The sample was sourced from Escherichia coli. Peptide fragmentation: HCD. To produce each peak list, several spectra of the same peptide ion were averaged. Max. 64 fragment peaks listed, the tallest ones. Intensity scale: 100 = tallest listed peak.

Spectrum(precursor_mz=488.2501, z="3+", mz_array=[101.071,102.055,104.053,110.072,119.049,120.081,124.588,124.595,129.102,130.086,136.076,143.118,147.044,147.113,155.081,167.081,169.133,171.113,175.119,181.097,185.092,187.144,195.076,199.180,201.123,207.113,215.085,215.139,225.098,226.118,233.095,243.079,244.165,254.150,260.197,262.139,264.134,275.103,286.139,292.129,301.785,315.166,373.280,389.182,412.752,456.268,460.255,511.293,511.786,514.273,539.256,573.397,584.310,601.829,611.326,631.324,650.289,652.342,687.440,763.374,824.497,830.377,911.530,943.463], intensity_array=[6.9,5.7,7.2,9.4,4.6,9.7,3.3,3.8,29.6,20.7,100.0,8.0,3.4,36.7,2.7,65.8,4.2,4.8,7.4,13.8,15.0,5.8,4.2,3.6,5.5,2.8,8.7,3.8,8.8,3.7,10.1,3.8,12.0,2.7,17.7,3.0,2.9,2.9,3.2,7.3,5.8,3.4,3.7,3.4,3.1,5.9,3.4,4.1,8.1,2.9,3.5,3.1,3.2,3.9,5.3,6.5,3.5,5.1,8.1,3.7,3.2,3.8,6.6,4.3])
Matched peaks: 101.071 = immonium Q | 102.055 = a1 | 104.053 = immonium M | 110.072 = immonium H | 129.102 = y1-H2O | 130.086 = y1-NH3 | 136.076 = immonium Y | 147.113 = y1 | 187.144 = y3++ | 201.123 = int(SL) | 225.098 = int(SH) | 233.095 = a2 | 243.079 = b2-H2O | 260.197 = y2 | 264.134 = int(YQ-CO) | 292.129 = int(YQ) | 315.166 = int(NSL) | 373.280 = y3 | 412.752 = y7++ | 456.268 = y8++ | 511.293 = y9-H2O++ | 511.786 = y9-NH3++ | 573.397 = y5 | 601.829 = y10++ | 687.440 = y6 | 824.497 = y7 | 911.530 = y8
Shortlist:
#1 EMYQSHNSLIIK (99%)
Theoretical neutral mass: 1461.7286 Da
Matched intensity: 57%
Cleavages seen: 8 of 11
Source protein: Putative transposon gamma-delta 80.3 kDa protein (tnpX, Q00042)
Location: 638-649
Organism: Escherichia coli
Residues whose order the peaks leave open: E1-M2, Y3-Q4, S8-L9